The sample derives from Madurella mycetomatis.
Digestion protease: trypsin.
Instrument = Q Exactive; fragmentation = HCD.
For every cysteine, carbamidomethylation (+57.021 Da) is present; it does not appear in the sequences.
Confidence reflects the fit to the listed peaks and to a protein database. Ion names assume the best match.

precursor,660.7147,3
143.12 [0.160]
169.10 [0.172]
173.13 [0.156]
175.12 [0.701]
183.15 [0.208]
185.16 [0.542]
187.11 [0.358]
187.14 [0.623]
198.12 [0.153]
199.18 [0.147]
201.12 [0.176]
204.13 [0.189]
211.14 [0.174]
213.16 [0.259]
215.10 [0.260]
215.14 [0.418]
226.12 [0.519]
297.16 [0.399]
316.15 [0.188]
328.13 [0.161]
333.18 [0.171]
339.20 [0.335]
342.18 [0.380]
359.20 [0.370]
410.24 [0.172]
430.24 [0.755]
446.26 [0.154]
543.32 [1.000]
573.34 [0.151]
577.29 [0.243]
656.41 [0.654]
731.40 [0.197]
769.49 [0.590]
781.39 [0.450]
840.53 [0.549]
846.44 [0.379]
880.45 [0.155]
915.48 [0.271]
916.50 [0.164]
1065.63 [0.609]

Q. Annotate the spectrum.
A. 175.12 [y1 +R]; 359.20 [y3 +PS]; 430.24 [y4 +A]; 543.32 [y5 +L]; 656.41 [y6 +L]; 769.49 [y7 +L]; 840.53 [y8 +A]; 1065.63 [y10 +PQ]; 215.10 [b2 +VD]; 577.29 [b5 +FSK]; 915.48 [b8 +PIQ]; 342.18 [y3-17]; 187.11 [a2]; 169.10 [internal AP]; 183.15 [internal PI-28]; 198.12 [internal QP-28]; 211.14 [internal PI]; 226.12 [internal QP]; 297.16 [internal PQA]; 339.20 [internal PIQ]; 410.24 [internal PQAL]

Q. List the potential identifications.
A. {"VDFSKPIQPQALLLAPSR": "99%"}

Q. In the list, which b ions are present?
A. b2, b5 and b8.

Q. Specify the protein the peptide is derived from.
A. RNA helicase (MMYC01_209672, A0A175VR00), residues 130 to 147.